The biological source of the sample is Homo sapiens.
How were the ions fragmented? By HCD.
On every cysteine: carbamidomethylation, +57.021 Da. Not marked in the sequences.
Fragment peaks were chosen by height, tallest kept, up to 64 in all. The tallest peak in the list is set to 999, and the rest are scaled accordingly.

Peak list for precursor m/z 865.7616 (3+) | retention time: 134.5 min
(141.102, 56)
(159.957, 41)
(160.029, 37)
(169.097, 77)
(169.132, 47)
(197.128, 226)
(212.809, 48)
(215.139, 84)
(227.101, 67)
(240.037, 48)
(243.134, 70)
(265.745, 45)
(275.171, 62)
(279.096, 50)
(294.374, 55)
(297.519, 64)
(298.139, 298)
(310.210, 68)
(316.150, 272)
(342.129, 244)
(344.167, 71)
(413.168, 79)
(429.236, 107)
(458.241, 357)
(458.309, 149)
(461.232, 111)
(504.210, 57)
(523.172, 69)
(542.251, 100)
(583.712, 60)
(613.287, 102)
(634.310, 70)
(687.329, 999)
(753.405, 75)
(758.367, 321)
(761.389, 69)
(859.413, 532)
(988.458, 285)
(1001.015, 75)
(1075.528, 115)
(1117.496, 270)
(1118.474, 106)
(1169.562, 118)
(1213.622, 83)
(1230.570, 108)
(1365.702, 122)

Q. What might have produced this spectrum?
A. VSEIQEEKPEPVLEETAPEDAQK
Conf.: confident, 99%

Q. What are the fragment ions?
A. 169.097 is b2-H2O, 169.132 is int(PV-CO), 197.128 is int(PV), 215.139 is int(EI-CO), 227.101 is int(PE), 243.134 is int(EI), 275.171 is y2, 298.139 is b3-H2O, 310.210 is int(PVL), 316.150 is b3, 342.129 is int(PED), 344.167 is y6(2+), 413.168 is int(APED), 429.236 is b4, 461.232 is y4, 687.329 is y6, 758.367 is y7, 859.413 is y8, 988.458 is y9, 1117.496 is y10, 1169.562 is b10, 1230.570 is y11, 1365.702 is b12

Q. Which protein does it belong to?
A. Ras GTPase-activating protein-binding protein 1 (G3BP1, Q13283), residues 207 to 229.

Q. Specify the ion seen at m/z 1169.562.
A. The signal at m/z 1169.562 corresponds to b10, namely the first 10 residues (VSEIQEEKPE), charge 1+.

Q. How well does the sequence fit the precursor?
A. Expected m/z 865.7606; deviation +1.2 ppm.

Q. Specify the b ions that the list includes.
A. b3, b4, b10 and b12.